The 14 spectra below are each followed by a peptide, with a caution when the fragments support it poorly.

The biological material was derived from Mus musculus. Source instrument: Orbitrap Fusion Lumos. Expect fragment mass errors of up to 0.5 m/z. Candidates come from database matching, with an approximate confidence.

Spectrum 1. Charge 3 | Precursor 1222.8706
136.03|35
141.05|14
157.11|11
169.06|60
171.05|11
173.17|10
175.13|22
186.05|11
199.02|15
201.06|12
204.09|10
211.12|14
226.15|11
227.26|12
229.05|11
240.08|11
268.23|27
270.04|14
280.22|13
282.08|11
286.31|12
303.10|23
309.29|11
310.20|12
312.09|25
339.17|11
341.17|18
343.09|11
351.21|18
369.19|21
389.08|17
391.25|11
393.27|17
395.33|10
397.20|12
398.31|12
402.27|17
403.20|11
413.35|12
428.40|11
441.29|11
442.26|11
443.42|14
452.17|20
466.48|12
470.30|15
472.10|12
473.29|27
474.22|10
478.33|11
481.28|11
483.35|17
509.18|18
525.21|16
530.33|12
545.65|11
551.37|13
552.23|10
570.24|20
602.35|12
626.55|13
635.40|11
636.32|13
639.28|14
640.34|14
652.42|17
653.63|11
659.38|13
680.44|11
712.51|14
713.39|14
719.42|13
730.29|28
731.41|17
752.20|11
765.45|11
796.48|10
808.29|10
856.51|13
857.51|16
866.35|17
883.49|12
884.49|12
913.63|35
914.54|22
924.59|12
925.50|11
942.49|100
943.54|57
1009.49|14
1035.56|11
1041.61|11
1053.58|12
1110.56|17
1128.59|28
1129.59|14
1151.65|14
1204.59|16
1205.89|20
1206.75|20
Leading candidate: no reliable match
Observed mass: 3665.590 Da

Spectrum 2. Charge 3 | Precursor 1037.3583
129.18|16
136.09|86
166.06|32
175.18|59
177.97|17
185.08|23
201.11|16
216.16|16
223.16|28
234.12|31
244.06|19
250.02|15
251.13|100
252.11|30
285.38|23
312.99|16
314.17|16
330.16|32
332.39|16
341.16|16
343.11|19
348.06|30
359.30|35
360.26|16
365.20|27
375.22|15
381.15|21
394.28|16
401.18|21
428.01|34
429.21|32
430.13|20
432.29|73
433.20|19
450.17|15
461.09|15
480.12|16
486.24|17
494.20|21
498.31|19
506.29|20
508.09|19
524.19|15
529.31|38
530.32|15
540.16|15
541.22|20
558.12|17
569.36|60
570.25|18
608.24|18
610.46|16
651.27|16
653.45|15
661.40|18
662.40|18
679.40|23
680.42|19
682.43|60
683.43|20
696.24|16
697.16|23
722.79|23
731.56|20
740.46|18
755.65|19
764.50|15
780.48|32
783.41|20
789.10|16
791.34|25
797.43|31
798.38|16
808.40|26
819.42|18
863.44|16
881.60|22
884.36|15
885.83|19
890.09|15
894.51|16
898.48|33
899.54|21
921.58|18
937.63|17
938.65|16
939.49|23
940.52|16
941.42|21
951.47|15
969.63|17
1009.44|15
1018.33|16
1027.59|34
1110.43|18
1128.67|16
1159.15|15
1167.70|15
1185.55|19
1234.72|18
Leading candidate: no peptide assigned
Observed mass: 3109.053 Da

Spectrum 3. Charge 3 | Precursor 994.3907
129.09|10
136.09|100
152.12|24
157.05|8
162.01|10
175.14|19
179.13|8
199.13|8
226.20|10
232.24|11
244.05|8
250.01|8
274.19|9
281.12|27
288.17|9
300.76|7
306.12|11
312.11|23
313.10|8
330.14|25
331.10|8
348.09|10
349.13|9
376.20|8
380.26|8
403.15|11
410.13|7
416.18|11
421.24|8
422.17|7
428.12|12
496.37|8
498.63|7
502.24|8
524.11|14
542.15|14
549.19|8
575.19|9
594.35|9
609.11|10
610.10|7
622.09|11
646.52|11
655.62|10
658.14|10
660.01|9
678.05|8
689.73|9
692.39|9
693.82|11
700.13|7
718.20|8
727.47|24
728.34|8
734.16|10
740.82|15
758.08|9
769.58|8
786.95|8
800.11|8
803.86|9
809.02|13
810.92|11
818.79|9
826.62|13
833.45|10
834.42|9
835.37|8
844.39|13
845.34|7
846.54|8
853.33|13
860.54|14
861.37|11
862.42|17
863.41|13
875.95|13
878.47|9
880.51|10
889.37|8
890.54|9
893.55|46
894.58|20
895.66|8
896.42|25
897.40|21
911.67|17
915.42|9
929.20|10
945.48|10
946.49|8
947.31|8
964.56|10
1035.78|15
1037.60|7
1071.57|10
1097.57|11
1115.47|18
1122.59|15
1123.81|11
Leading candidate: SRDESASETST(+79.97)PS(+79.97)EHSAAPS(+79.97)PQVEVR (prob. 30%) or SRDESASET(+79.97)STPS(+79.97)EHSAAPS(+79.97)PQVEVR (prob. 15%) or SRDESASETS(+79.97)T(+79.97)PSEHSAAPS(+79.97)PQVEVR (prob. 10%) or SRDESASET(+79.97)ST(+79.97)PSEHSAAPS(+79.97)PQVEVR (prob. 10%)
Observed mass: 2980.150 Da
Peak labels (first sequence):
893.55  y_8-98
727.47  y_6
175.14  y_1
862.42  b_8
911.67  b_17-98^2+
1122.59  y_11-98
844.39  b_8-18
875.95  y_15^2+ or b_16-98^2+
403.15  y_3
964.56  y_9-98
226.20  b_2-18
945.48  b_9-18
288.17  b_5^2+
274.19  y_2
575.19  b_5
728.34  y_6 isotope
244.05  b_2
502.24  y_4

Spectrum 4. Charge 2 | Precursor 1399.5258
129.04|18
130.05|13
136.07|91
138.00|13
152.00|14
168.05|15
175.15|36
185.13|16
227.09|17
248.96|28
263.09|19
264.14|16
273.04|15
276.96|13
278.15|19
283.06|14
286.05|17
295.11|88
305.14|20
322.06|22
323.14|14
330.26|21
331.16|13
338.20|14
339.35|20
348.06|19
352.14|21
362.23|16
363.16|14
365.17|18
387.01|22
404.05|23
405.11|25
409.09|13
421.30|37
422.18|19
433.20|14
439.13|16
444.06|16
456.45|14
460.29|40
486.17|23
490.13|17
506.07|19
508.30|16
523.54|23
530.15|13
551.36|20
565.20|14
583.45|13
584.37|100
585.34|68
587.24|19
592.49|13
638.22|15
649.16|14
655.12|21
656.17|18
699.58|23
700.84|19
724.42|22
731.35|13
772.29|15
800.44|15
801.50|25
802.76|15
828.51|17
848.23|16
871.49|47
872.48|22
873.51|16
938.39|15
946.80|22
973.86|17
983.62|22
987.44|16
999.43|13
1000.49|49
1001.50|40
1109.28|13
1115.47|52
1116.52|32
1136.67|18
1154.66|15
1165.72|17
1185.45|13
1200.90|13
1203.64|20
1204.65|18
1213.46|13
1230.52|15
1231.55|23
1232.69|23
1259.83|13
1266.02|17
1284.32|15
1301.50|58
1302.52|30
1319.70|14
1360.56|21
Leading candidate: no reliable match
Observed mass: 2797.037 Da

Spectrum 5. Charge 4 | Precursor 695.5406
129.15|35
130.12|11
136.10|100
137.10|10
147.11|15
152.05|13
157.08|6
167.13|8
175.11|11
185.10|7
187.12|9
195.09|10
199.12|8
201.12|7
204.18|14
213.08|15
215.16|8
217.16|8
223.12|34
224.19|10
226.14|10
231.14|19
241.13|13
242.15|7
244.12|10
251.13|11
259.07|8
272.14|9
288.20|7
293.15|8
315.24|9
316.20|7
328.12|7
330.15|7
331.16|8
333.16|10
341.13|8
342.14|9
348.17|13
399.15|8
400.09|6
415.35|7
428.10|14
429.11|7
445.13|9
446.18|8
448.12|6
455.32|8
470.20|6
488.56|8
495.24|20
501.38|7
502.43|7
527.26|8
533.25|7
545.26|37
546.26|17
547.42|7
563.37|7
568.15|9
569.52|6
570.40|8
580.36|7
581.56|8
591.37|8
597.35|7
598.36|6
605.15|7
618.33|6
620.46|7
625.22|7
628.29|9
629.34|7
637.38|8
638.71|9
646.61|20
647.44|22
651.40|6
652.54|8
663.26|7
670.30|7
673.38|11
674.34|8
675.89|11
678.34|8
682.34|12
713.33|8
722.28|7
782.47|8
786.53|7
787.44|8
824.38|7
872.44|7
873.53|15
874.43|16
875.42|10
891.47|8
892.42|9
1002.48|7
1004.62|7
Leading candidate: not identified
Observed mass: 2778.133 Da

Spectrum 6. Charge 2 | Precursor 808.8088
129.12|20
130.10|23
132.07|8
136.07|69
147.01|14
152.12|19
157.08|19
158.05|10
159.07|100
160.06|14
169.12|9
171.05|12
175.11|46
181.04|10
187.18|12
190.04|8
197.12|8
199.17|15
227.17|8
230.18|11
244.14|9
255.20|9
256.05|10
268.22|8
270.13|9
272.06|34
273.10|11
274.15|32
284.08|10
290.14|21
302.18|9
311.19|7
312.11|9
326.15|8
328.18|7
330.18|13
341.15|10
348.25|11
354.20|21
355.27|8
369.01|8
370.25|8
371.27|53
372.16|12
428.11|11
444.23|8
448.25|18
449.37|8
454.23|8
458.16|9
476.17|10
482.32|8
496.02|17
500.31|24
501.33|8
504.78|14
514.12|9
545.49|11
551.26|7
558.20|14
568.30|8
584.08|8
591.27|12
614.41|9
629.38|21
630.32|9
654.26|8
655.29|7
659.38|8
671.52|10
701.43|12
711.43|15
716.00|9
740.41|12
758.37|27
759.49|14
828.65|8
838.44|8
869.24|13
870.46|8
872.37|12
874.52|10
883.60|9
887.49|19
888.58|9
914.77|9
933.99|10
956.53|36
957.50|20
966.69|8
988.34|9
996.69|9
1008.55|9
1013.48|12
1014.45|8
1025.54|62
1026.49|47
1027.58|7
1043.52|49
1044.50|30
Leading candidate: SSDWSS(+79.97)EEEEPVR (prob. 90%) or SSDWS(+79.97)SEEEEPVR (prob. 10%)
Error: -0.5 ppm | Organism: Mus musculus | Observed mass: 1615.603 Da | Residues the ladder does not order: S1-D3, S5-S6, V12-R13
Peak labels (first sequence):
159.07  immonium W
371.27  y_3
1043.52  y_9-98
175.11  y_1 or b_2
956.53  y_8-98
272.06  b_3-18
274.15  y_2
1044.50  y_9-98 isotope
758.37  y_6
500.31  y_4
354.20  y_3-17
290.14  b_3
629.38  y_5
957.50  y_8-98 isotope
157.08  b_2-18
887.49  y_7
448.25  a_4
759.49  y_6 isotope
147.01  a_2
372.16  y_3 isotope
740.41  y_6-18
476.17  b_4
458.16  b_4-18
888.58  y_7 isotope
630.32  y_5 isotope
988.34  b_8
482.32  y_4-18
444.23  y_7^2+
501.33  y_4 isotope

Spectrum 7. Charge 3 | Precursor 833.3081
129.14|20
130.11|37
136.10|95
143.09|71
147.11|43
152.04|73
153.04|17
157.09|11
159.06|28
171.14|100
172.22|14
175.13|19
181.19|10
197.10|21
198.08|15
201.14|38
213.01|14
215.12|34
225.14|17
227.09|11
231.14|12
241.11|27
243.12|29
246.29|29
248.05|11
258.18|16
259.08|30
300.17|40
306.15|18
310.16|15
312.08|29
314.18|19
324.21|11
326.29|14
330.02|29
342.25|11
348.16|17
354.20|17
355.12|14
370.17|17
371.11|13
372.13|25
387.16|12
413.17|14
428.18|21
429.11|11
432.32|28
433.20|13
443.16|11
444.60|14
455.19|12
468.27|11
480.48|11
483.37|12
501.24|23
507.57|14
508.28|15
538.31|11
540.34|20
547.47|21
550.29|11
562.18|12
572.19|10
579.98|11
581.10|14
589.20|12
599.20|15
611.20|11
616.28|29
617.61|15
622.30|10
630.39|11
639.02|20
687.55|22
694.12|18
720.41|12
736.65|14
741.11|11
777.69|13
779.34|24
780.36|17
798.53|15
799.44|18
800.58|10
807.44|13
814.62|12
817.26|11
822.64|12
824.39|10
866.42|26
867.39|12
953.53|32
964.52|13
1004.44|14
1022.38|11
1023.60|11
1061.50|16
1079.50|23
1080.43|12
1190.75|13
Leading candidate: VAELEEEQS(+79.97)QGS(+79.97)SSYS(+79.97)DWVK (prob. 65%) or VAELEEEQS(+79.97)QGS(+79.97)SS(+79.97)YSDWVK (prob. 10%) or VAELEEEQSQGS(+79.97)S(+79.97)SYS(+79.97)DWVK (prob. 10%) or VAELEEEQS(+79.97)QGSS(+79.97)SYS(+79.97)DWVK (prob. 5%)
Organism: Mus musculus | Observed mass: 2496.902 Da
Peak labels (first sequence):
171.14  b_2
136.10  immonium Y
143.09  a_2
147.11  y_1
300.17  b_3
130.11  y_1-17
953.53  y_8-98
246.29  y_2
616.28  y_5-98
159.06  immonium W
432.32  y_3
866.42  y_7-98
779.34  y_6-98
129.14  y_1-18
413.17  b_4
964.52  y_7
867.39  y_7-98 isotope

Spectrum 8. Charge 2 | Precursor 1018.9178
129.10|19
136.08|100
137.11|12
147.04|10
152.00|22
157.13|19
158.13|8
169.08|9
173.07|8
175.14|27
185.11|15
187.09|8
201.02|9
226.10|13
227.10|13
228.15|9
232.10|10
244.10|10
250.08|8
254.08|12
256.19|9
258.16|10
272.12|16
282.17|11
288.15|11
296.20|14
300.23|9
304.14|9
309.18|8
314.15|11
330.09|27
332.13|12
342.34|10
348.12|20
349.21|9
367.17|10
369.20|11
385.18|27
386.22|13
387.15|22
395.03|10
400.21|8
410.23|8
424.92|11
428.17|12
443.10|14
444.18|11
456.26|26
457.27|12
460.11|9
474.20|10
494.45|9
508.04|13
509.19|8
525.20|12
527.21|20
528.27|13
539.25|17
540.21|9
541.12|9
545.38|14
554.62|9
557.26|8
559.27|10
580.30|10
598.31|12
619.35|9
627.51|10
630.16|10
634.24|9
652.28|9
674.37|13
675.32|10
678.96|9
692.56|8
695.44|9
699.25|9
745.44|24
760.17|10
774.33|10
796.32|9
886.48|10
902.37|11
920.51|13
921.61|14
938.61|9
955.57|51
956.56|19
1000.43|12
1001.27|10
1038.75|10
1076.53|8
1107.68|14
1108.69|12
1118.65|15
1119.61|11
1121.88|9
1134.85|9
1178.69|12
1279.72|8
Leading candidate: unidentified
Observed mass: 2035.821 Da

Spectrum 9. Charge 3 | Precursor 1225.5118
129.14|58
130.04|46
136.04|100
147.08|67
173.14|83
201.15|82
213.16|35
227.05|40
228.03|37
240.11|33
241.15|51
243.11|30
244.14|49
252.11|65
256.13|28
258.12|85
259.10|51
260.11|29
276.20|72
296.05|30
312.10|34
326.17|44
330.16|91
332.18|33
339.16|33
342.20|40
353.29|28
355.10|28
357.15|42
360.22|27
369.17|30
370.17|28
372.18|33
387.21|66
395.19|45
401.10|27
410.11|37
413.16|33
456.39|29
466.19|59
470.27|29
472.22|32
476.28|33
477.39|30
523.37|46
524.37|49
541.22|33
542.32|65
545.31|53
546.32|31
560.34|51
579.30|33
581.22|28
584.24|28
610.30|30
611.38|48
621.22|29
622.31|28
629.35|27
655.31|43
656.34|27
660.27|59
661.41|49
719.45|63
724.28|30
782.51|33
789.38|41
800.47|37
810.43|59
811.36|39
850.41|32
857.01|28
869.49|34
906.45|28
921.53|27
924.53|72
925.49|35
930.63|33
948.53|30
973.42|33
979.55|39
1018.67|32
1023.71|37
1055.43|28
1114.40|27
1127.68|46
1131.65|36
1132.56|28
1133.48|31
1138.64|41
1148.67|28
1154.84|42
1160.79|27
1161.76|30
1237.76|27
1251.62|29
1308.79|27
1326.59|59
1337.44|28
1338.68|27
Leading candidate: SLEETLHNVDLSS(+79.97)DDELPRDEEALEDS(+79.97)AEEK (prob. 75%) or SLEETLHNVDLS(+79.97)SDDELPRDEEALEDS(+79.97)AEEK (prob. 25%)
Organism: Mus musculus | Observed mass: 3673.514 Da
Peak labels (first sequence):
330.16  b_3
173.14  a_2
201.15  b_2
276.20  y_2
924.53  b_8
147.08  y_1
542.32  b_5-18
810.43  b_7
660.27  y_6-98
1326.59  y_22^2+
129.14  y_1-18
545.31  y_5-98
560.34  b_5
789.38  y_7-98
1138.64  b_10
811.36  b_7 isotope
925.49  b_8 isotope
973.42  b_25^3+ or y_9-98
476.28  y_4
724.28  y_18^3+
1251.62  b_11
857.01  y_15-98^2+
921.53  y_16-98^2+

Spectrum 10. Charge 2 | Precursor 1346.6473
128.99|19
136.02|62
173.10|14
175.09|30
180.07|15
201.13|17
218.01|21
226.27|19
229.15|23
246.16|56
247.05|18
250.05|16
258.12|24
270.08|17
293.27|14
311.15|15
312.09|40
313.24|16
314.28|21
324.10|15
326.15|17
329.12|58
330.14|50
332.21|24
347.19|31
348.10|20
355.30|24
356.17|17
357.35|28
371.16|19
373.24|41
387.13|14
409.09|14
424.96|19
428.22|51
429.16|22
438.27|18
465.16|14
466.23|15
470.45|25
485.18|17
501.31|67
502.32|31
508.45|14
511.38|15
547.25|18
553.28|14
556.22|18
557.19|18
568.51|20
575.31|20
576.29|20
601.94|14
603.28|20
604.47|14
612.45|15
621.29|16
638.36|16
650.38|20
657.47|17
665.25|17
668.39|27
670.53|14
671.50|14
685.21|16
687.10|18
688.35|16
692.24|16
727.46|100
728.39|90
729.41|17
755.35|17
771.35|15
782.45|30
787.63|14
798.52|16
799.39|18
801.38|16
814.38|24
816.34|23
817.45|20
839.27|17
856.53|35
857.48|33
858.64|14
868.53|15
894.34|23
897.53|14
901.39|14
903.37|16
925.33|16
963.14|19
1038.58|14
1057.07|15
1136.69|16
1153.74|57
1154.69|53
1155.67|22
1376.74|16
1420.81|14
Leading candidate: NMTVEQLLTGSPTS(+79.97)PTVEPEKPTR (prob. 75%) or NMTVEQLLTGS(+79.97)PTSPTVEPEKPTR (prob. 15%) or NMTVEQLLTGSPT(+79.97)SPTVEPEKPTR (prob. 5%)
Organism: Mus musculus | Observed mass: 2691.280 Da
Peak labels (first sequence):
727.46  y_6
501.31  y_4
329.12  b_3-18
1153.74  y_10
246.16  b_2
428.22  b_4-18
373.24  y_3
856.53  y_7
347.19  b_3
502.32  y_4 isotope
175.09  y_1
355.30  y_3-18
816.34  b_7
229.15  b_2-17
575.31  b_5
557.19  b_5-18
547.25  a_5
799.39  b_7-17
1136.69  y_10-17
798.52  b_7-18
1420.81  y_13-98
1038.58  y_9-18

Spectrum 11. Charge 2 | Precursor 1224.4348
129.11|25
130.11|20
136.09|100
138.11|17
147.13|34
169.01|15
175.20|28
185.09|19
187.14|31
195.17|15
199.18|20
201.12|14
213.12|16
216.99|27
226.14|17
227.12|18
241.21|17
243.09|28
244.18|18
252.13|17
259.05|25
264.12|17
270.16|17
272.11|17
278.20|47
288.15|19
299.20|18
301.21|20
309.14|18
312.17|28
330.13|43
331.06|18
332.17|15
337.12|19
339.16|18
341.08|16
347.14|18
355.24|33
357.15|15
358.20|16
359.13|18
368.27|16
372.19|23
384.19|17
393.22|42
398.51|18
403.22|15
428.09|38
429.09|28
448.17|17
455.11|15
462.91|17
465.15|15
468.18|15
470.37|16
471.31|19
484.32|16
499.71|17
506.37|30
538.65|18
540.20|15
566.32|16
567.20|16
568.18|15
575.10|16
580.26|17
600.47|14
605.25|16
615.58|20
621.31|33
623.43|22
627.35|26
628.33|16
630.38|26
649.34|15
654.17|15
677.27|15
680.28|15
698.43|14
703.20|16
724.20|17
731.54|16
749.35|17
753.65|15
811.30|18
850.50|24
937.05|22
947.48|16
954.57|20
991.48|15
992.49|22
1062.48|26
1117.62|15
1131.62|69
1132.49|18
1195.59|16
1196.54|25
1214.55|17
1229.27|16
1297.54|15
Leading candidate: EENQT(+79.97)GPTTT(+79.97)PS(+79.97)DTQDLDMK (prob. 25%) or EENQTGPT(+79.97)TT(+79.97)PS(+79.97)DTQDLDMK (prob. 20%) or EENQTGPTT(+79.97)T(+79.97)PS(+79.97)DTQDLDMK (prob. 15%) or EENQT(+79.97)GPT(+79.97)TTPS(+79.97)DTQDLDMK (prob. 10%)
Observed mass: 2446.855 Da
Peak labels (first sequence):
1131.62  y_10-98
278.20  y_2
393.22  y_3
147.13  y_1
355.24  b_3-18
621.31  y_5
506.37  y_4
259.05  b_2
129.11  y_1-18
850.50  y_7
1132.49  y_9
241.21  b_2-18
749.35  y_6
947.48  y_8-18

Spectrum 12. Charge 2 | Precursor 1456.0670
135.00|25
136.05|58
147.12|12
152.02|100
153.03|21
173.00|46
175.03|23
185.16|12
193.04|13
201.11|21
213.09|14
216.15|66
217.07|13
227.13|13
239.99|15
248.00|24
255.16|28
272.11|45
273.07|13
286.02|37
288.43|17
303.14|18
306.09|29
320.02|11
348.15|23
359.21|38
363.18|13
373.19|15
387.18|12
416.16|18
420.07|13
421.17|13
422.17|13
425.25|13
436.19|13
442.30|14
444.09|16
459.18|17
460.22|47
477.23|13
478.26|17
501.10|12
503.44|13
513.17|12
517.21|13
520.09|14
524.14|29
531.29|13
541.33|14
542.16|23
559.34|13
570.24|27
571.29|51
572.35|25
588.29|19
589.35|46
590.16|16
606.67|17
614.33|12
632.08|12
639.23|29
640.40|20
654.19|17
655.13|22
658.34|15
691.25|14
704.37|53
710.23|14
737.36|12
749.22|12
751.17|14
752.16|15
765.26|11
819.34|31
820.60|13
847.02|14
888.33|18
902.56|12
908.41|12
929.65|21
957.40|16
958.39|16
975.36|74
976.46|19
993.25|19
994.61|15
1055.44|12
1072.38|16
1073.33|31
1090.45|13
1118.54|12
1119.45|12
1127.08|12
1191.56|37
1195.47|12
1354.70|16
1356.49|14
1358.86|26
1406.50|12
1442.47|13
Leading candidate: SISQSSTDSYSSAASYTDSS(+79.97)DDETSPR (prob. 75%) or SISQSSTDSYSSAASYTDS(+79.97)SDDETSPR (prob. 20%)
Organism: Mus musculus | Observed mass: 2910.119 Da
Peak labels (first sequence):
975.36  y_9-98
136.05  immonium Y
704.37  y_6
571.29  y_5-18
460.22  y_4
589.35  y_5
173.00  a_2
272.11  y_2
359.21  y_3
1191.56  y_11-98
1073.33  y_9
819.34  y_7
255.16  y_2-17
175.03  y_1
201.11  b_2
976.46  y_9-98 isotope
888.33  y_8-98
416.16  b_4
590.16  y_5 isotope
691.25  b_7
1090.45  y_10-98

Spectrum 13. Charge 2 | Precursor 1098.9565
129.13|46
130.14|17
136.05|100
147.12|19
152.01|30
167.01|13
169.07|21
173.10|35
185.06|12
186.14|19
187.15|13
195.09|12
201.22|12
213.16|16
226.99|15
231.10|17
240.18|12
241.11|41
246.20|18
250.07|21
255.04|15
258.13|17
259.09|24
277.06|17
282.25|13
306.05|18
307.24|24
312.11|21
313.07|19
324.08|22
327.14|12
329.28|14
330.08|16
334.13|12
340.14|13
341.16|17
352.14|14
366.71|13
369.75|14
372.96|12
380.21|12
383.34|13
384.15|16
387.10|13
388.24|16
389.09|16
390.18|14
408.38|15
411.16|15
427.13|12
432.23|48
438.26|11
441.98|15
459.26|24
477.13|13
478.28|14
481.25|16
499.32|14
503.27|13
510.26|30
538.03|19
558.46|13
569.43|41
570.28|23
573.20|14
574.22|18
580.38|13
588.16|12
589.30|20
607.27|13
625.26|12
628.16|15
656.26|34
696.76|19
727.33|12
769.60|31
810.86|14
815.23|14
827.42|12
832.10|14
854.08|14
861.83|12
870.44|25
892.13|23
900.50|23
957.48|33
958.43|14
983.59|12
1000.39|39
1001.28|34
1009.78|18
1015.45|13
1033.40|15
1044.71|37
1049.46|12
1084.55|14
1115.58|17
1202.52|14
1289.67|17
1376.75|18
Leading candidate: SIQGS(+79.97)S(+79.97)TSSSASSTLSHGEVK (prob. 35%) or SIQGSS(+79.97)T(+79.97)SSSASSTLSHGEVK (prob. 20%) or SIQGS(+79.97)ST(+79.97)SSSASSTLSHGEVK (prob. 10%) or SIQGS(+79.97)STS(+79.97)SSASSTLSHGEVK (prob. 5%)
Observed mass: 2195.898 Da
Peak labels (first sequence):
432.23  y_4
129.13  y_1-18
569.43  y_5
1044.71  y_10
173.10  a_2
656.26  y_6
957.48  y_9
769.60  y_7
870.44  y_8
312.11  b_3-17
147.12  y_1
1376.75  y_14
246.20  y_2
1115.58  y_11
1289.67  y_13
1202.52  y_12
329.28  b_3
958.43  y_9 isotope
558.46  y_11^2+
201.22  b_2

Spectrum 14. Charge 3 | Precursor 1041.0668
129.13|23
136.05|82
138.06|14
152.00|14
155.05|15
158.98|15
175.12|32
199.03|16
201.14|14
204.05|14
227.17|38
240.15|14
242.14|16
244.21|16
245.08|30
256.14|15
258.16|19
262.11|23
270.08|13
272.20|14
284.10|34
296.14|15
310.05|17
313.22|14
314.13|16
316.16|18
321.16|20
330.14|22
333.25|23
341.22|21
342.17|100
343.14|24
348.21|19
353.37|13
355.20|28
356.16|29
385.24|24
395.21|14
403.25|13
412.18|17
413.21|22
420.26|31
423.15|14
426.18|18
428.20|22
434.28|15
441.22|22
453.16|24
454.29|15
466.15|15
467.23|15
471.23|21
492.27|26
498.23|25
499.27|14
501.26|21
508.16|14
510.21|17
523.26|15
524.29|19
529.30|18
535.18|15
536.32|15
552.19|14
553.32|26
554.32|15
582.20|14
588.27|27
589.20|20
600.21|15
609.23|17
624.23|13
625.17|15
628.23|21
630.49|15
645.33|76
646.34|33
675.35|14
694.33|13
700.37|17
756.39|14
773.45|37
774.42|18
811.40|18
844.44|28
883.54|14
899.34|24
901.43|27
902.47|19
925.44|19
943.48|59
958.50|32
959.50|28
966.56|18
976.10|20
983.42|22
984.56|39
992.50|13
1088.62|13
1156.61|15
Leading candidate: no peptide assigned
Observed mass: 3120.179 Da